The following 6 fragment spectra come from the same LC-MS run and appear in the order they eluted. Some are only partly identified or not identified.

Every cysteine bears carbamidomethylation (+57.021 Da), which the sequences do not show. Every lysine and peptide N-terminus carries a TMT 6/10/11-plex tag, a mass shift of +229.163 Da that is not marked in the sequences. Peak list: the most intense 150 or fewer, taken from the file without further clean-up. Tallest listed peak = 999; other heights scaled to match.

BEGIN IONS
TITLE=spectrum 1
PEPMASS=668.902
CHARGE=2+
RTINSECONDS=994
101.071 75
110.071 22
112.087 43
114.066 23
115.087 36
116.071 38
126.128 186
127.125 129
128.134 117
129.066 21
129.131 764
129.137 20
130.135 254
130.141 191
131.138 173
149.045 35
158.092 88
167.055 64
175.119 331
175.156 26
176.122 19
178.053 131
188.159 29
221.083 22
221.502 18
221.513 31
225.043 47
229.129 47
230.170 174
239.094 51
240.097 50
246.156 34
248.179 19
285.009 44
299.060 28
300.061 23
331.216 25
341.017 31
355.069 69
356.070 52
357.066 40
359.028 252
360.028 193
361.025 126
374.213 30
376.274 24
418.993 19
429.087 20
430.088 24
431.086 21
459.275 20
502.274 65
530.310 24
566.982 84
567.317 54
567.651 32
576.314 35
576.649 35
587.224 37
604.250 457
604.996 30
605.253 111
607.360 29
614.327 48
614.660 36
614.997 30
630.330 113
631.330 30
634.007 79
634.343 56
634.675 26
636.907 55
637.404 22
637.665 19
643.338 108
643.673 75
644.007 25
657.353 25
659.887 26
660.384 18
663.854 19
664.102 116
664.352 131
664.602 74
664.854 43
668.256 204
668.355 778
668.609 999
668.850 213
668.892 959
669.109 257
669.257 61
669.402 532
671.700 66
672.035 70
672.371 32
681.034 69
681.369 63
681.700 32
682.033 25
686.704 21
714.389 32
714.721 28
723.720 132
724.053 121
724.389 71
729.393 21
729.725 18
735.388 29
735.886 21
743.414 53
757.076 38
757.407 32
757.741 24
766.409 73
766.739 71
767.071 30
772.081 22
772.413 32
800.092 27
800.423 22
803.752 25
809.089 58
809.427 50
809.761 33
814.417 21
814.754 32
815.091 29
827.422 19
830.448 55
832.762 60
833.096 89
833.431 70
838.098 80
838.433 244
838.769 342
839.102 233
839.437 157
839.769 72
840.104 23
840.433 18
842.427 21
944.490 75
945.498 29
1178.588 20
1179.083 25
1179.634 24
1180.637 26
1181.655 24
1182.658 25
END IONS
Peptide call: no peptide assigned

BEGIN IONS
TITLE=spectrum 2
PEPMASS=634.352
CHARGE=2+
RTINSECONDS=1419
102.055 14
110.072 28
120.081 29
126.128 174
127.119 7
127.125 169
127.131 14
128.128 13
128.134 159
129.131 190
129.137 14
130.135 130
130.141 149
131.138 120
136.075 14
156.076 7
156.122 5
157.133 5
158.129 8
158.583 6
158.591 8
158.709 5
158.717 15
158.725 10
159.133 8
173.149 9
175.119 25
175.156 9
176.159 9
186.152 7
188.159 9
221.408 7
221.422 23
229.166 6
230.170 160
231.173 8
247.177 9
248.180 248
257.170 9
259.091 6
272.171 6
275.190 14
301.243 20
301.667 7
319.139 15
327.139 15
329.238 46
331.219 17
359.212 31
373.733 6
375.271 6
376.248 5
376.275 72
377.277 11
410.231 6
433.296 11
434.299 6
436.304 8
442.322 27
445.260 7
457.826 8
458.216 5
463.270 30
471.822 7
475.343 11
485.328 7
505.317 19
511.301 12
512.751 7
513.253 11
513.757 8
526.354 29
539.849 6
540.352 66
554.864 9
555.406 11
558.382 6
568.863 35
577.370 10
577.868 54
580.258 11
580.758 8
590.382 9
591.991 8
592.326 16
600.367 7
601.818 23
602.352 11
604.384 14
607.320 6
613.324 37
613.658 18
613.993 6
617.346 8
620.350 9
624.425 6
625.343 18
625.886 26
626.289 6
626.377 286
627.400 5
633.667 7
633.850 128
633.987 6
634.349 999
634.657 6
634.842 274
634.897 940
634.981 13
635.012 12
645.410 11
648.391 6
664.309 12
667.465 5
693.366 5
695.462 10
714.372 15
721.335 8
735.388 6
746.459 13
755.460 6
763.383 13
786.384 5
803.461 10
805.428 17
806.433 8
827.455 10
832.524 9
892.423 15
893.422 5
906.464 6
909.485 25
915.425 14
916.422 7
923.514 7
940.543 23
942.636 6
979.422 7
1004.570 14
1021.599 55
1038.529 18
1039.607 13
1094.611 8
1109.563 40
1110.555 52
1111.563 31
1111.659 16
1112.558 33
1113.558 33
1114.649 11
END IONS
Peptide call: no reliable match

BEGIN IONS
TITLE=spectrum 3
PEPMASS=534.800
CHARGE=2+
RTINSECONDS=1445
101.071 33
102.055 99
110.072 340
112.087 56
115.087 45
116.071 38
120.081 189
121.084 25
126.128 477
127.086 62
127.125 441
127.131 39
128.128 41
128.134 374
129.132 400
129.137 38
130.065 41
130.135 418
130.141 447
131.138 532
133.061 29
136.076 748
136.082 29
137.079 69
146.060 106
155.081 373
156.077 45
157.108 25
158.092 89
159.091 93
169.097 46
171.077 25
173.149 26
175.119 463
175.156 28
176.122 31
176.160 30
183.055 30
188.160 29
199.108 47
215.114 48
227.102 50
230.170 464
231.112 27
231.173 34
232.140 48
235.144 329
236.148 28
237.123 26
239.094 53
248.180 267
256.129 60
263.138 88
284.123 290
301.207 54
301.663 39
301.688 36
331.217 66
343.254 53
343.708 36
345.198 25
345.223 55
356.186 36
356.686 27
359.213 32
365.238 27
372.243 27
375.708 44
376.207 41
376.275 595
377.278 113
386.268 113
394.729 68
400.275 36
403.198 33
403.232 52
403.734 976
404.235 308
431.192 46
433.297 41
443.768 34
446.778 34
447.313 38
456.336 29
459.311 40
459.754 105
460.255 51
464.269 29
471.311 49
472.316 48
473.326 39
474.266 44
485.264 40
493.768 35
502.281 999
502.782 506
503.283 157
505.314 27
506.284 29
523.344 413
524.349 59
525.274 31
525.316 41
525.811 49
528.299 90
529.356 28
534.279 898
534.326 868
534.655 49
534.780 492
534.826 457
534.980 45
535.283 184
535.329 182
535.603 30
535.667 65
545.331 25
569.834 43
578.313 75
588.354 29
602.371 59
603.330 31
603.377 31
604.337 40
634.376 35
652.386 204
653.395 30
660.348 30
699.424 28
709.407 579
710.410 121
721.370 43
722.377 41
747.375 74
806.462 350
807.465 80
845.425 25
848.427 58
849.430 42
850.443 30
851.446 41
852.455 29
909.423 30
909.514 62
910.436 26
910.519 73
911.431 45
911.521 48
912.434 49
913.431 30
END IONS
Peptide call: none found

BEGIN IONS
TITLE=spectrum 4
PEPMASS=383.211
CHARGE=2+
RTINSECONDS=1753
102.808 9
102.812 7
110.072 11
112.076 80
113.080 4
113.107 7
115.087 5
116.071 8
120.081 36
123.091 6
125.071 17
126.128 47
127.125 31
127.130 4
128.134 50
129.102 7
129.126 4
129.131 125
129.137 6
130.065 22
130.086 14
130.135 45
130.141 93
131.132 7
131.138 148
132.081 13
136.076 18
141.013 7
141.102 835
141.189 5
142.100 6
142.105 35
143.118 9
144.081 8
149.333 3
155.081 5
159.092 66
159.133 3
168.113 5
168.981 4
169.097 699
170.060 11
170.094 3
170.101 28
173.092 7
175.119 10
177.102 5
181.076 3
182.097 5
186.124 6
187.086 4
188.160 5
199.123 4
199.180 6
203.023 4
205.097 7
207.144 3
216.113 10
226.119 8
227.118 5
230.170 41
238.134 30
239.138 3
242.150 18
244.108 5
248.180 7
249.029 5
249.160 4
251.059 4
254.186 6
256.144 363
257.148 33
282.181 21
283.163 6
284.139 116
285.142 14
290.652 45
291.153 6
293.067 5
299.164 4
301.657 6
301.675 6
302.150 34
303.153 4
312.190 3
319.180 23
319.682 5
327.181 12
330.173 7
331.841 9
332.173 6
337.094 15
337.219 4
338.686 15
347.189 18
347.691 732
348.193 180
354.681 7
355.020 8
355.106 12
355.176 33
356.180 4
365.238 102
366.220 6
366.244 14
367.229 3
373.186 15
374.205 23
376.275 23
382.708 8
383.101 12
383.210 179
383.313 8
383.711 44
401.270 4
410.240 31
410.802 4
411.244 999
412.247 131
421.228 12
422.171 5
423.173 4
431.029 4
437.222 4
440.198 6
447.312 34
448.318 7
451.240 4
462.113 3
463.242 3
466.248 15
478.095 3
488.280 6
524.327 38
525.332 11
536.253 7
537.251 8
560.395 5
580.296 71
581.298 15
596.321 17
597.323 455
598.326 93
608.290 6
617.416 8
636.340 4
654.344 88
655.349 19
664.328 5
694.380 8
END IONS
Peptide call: unidentified

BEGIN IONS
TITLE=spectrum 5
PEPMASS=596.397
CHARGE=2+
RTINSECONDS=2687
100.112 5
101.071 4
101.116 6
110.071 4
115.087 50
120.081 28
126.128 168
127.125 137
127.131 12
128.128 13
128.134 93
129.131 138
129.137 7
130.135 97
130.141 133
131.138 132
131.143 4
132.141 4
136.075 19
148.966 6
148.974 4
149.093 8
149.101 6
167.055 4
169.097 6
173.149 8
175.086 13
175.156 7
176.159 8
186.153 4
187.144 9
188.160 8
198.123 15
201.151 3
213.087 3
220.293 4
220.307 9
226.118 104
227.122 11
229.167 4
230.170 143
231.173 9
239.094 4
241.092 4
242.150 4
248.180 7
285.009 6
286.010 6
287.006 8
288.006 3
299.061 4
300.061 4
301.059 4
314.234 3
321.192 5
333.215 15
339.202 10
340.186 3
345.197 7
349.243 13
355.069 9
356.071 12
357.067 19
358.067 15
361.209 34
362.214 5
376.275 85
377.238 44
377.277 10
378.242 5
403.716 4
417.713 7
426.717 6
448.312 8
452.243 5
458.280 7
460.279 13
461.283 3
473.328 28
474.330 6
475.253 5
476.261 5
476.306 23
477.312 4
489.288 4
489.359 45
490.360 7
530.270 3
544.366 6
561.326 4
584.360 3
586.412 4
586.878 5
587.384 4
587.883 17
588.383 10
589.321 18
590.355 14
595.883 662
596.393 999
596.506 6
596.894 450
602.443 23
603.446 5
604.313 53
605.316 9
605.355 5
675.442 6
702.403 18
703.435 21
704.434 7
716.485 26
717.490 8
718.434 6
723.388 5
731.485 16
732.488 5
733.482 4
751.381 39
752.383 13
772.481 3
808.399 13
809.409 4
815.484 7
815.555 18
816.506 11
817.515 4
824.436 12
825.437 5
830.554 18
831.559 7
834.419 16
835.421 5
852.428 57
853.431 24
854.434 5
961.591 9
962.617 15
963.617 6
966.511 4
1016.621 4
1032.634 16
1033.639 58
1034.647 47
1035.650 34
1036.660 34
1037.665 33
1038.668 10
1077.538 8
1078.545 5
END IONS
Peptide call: unknown

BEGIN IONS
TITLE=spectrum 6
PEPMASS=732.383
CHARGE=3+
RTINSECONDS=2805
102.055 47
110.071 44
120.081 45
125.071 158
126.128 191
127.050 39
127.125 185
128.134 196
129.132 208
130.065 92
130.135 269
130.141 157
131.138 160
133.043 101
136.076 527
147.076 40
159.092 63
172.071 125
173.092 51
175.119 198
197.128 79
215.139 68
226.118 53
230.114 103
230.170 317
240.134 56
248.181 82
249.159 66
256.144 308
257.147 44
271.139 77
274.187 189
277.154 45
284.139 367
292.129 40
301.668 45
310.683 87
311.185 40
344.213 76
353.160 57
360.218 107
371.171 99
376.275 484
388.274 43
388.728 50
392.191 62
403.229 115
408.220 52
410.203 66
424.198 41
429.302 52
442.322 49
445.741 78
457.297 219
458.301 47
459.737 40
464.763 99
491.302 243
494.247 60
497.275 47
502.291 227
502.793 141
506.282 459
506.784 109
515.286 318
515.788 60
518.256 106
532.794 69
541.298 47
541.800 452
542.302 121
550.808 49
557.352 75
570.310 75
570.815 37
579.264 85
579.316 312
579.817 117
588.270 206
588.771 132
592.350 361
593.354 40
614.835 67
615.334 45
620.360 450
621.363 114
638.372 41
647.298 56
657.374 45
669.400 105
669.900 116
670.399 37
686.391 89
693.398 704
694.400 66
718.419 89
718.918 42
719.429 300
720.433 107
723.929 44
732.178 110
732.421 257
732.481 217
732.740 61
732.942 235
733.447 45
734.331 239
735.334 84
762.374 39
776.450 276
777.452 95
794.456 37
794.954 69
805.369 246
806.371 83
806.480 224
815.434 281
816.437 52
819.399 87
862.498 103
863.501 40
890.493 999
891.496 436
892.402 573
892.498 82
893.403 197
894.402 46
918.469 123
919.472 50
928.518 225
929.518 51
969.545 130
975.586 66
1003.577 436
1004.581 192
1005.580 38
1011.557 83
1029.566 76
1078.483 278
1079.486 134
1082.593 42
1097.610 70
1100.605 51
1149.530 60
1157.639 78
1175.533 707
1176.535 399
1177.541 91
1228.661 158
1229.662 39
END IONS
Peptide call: unidentified

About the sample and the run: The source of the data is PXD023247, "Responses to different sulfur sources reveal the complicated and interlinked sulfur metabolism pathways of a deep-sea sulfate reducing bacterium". The sample was taken from Oceanidesulfovibrio marinus. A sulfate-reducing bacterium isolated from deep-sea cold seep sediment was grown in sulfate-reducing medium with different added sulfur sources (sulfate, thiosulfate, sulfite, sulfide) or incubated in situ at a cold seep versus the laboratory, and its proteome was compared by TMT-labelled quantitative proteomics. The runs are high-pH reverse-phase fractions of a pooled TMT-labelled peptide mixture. Conditions of this sample: run type: fraction series; strain: CS1; material: cells. Peptides were generated by digestion with trypsin. The mass spectrometer used was Q Exactive Plus, with HCD as the fragmentation method.